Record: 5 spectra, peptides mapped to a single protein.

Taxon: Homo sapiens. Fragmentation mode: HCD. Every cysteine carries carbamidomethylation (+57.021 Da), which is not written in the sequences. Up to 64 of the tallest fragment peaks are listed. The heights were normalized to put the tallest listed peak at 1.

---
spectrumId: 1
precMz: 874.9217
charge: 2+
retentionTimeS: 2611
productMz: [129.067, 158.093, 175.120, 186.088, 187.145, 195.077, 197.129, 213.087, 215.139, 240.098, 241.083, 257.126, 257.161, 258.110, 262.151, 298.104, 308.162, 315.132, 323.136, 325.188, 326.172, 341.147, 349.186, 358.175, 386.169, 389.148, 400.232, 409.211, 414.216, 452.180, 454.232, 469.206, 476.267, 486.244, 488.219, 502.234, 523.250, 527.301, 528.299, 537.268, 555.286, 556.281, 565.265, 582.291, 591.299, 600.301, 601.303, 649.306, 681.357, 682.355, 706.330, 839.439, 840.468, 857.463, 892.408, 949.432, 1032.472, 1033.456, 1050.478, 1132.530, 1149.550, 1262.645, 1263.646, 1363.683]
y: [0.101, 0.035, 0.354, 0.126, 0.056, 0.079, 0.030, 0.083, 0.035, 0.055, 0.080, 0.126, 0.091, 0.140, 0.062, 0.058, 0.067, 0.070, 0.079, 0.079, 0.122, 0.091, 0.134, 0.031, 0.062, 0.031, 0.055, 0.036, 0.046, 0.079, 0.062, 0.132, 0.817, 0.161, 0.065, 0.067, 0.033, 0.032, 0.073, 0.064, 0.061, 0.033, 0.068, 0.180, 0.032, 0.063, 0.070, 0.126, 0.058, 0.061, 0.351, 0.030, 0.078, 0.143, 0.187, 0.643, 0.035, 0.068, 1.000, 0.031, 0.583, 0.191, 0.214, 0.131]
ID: AGQETLVTGWGYHSSR
Reliability: very strong
Other contenders: none
Peak identities:
ion	m/z
b2	129.067
y1-17	158.093
y1	175.120
int(GQ)	186.088
int(TL-28)	187.145
int(TL-18)	197.129
int(TL)	215.139
b3-17	240.098
b3	257.126
int(QE)	258.110
y2	262.151
int(GQE)	315.132
y3	349.186
a4	358.175
b4	386.169
b5-18	469.206
y4	486.244
b6-18	582.291
b6	600.301
y5	649.306
b7-18	681.357
y6	706.330
y7	892.408
y8	949.432
y9-18	1032.472
y9-17	1033.456
y9	1050.478
y10-17	1132.530
y10	1149.550
y11	1262.645
y11 isotope	1263.646
y12	1363.683

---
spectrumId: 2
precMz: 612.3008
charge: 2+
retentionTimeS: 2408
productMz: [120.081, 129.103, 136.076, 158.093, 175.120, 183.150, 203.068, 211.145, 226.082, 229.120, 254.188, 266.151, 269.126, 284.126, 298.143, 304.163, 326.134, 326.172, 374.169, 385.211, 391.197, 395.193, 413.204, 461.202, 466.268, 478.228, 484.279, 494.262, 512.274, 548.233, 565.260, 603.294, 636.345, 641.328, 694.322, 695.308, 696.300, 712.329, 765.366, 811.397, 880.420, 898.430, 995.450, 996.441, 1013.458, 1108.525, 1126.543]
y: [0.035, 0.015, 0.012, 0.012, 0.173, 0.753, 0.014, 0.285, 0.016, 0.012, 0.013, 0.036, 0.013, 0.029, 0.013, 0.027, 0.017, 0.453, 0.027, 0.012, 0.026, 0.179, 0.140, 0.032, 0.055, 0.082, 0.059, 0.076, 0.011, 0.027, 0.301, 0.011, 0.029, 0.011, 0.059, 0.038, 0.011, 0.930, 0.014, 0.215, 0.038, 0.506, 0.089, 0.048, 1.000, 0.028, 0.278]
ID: PLDSVFSSSER
Reliability: very strong
Other contenders: none
Peak identities:
ion	m/z
imm F	120.081
y1-17	158.093
y1	175.120
a2	183.150
int(DS)	203.068
b2	211.145
int(LD)	229.120
y2	304.163
b3	326.172
y3-17	374.169
a4	385.211
y3	391.197
b4-18	395.193
b4	413.204
y4-17	461.202
y4	478.228
a5	484.279
b5-18	494.262
b5	512.274
y5-17	548.233
y5	565.260
precursor-18(2+)	603.294
b6-18	641.328
y6-18	694.322
y6-17	695.308
y6	712.329
y7	811.397
y8-18	880.420
y8	898.430
y9-18	995.450
y9	1013.458
y10-18	1108.525
y10	1126.543

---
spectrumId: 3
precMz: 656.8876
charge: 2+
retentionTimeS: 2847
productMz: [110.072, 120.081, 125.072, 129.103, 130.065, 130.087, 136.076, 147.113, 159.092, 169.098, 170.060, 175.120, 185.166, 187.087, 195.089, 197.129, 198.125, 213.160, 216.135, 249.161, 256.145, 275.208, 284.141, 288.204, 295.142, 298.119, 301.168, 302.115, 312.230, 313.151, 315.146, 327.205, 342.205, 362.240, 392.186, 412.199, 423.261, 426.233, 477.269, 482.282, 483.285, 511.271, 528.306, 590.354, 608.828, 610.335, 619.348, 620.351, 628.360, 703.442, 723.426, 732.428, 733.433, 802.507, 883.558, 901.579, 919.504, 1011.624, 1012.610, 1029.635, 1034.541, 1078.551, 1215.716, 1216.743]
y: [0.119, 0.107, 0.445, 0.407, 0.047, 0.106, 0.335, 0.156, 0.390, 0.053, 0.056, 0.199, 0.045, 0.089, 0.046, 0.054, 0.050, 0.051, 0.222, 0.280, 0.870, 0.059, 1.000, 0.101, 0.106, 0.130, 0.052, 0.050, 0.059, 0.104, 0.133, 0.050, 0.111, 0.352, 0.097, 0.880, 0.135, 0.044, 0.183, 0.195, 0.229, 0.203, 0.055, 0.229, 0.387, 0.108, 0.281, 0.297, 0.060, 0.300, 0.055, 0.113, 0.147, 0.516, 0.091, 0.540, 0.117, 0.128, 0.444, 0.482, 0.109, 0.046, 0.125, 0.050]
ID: PWQVVLLDSKK
Reliability: very strong
Other contenders: none
Peak identities:
ion	m/z
y1-18	129.103
y1-17	130.087
y1	147.113
imm W	159.092
int(VL-28)	185.166
int(SK-18)	198.125
int(VL)	213.160
int(SK)	216.135
a2	256.145
y2	275.208
b2	284.141
int(VVL)	312.230
int(WQ)	315.146
int(QVV)	327.205
int(LLD)	342.205
y3	362.240
b3	412.199
y4	477.269
b4	511.271
y5	590.354
b5	610.335
y6	703.442
b6	723.426
y7	802.507
y8-18	883.558
y8	901.579
y9-18	1011.624
y9-17	1012.610
y9	1029.635
y10	1215.716

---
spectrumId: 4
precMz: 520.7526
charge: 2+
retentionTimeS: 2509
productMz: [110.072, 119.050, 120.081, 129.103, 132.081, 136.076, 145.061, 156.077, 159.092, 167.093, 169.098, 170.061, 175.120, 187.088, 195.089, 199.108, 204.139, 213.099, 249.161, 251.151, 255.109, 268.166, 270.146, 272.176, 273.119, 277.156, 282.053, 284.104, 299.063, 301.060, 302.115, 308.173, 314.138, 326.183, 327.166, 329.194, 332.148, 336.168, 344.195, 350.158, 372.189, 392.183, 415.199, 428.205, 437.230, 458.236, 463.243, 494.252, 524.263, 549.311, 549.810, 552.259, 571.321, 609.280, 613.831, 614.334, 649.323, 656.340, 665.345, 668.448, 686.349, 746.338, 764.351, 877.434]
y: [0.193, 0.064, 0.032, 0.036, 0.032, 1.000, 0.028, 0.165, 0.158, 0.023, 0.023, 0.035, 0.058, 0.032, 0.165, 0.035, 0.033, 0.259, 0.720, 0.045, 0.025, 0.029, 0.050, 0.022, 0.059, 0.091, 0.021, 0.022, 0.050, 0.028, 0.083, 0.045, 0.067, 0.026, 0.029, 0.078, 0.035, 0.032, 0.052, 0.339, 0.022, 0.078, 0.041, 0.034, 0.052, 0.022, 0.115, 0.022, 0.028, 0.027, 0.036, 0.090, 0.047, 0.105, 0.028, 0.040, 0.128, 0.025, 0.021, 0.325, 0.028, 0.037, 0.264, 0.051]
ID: YLDWIHGH
Reliability: very strong
Other contenders: none
Peak identities:
ion	m/z
imm H	110.072
imm Y	136.076
y1	156.077
imm W	159.092
y2-18	195.089
y2	213.099
a2	249.161
int(IH)	251.151
b2	277.156
int(DW)	302.115
int(IHG)	308.173
y3-18	332.148
y3	350.158
b3	392.183
int(LDW)	415.199
int(WIH)	437.230
y4	463.243
int(WIHG)	494.252
int(DWIH)	552.259
y5	649.323
y6-18	746.338
y6	764.351
y7	877.434

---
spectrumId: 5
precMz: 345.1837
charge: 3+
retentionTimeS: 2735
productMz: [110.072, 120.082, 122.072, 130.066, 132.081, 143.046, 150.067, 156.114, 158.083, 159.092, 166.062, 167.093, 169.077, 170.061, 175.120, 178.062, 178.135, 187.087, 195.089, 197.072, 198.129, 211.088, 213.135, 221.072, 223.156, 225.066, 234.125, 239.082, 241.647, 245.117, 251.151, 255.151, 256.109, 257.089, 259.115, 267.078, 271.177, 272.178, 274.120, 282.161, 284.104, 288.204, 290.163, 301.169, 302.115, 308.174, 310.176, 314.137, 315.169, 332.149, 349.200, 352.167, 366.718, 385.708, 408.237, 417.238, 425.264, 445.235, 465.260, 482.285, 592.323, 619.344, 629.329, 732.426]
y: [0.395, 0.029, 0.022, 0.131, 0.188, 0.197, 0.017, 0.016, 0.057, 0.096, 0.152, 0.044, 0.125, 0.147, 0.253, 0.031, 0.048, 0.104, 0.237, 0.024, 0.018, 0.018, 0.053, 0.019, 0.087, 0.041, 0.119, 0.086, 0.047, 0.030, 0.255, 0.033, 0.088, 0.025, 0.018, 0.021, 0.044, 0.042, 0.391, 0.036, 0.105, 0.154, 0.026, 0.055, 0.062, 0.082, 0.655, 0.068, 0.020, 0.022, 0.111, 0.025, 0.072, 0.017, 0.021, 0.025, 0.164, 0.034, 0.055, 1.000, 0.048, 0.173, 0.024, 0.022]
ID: DWIHGHIR
Reliability: very strong
Other contenders: none
Peak identities:
ion	m/z
imm H	110.072
imm W	159.092
int(HG-28)	167.093
y1	175.120
int(HG)	195.089
y3(2+)	213.135
int(IH-28)	223.156
y4(2+)	241.647
int(IH)	251.151
y2-17	271.177
a2	274.120
b2-18	284.104
y2	288.204
b2	302.115
int(IHG)	308.174
y5(2+)	310.176
int(HGH)	332.149
y6(2+)	366.718
y3-17	408.237
y3	425.264
int(IHGH)	445.235
y4-17	465.260
y4	482.285
y5	619.344
y6	732.426

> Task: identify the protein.
Vitamin K-dependent protein C (PROC, P04070).

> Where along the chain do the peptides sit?
PLDSVFSSSER (22-32), PWQVVLLDSKK (224-234), AGQETLVTGWGYHSSR (333-348), YLDWIHGH (441-448), DWIHGHIR (443-450).

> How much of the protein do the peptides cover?
Coverage: 48 of 461 residues, 10%.